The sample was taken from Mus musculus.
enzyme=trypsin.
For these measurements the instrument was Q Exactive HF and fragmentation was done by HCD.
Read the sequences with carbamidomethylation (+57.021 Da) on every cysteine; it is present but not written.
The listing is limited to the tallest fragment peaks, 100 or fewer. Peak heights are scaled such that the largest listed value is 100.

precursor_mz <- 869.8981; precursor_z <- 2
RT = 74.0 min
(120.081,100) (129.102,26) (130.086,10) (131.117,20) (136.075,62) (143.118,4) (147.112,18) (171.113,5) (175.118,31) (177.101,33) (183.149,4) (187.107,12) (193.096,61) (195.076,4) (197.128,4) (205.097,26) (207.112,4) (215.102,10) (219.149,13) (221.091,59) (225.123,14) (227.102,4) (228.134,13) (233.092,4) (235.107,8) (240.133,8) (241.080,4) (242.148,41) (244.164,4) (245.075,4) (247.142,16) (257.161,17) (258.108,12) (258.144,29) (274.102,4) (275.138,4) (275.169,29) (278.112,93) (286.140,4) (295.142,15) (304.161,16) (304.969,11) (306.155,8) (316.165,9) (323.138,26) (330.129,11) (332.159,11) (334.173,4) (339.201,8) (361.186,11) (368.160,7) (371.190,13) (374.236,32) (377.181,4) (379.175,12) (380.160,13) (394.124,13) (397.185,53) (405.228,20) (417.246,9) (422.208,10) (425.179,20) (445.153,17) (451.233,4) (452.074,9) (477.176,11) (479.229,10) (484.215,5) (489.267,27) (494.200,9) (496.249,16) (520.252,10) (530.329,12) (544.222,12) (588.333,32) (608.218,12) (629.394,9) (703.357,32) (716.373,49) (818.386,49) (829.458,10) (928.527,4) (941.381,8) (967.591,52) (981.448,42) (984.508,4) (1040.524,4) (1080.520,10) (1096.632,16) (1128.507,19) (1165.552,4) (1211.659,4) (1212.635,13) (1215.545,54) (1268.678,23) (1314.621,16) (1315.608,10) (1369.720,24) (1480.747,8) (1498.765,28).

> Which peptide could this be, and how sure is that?
GYGFVSFYN[+0.9840]DVDVQK
Posterior probability: 99%
Close rivals: n/a

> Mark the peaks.
| m/z | ion |
|---|---|
| 120.08 | Imm-F |
| 129.10 | y1-H2O |
| 130.09 | y1-NH3 |
| 136.08 | Imm-Y |
| 147.11 | y1 |
| 177.10 | int. GF-CO |
| 187.11 | int. VS |
| 193.10 | a2 |
| 205.10 | int. GF |
| 207.11 | int. SF-CO |
| 215.10 | int. DV |
| 219.15 | int. FV-CO |
| 221.09 | b2 |
| 228.13 | int. VQ |
| 235.11 | int. SF |
| 247.14 | int. FV |
| 257.16 | y2-H2O |
| 258.14 | y2-NH3 |
| 275.17 | y2 |
| 278.11 | b3 |
| 316.17 | int. FVS-H2O |
| 330.13 | int. N[+0.9840]DV |
| 334.17 | int. FVS |
| 368.16 | int. YGF |
| 374.24 | y3 |
| 394.12 | int. YN[+0.9840]D |
| 397.19 | a4 |
| 425.18 | b4 |
| 445.15 | int. N[+0.9840]DVD |
| 489.27 | y4 |
| 588.33 | y5 |
| 703.36 | y6 |
| 818.39 | y7 |
| 981.45 | y8 |
| 1128.51 | y9 |
| 1215.55 | y10 |
| 1314.62 | y11 |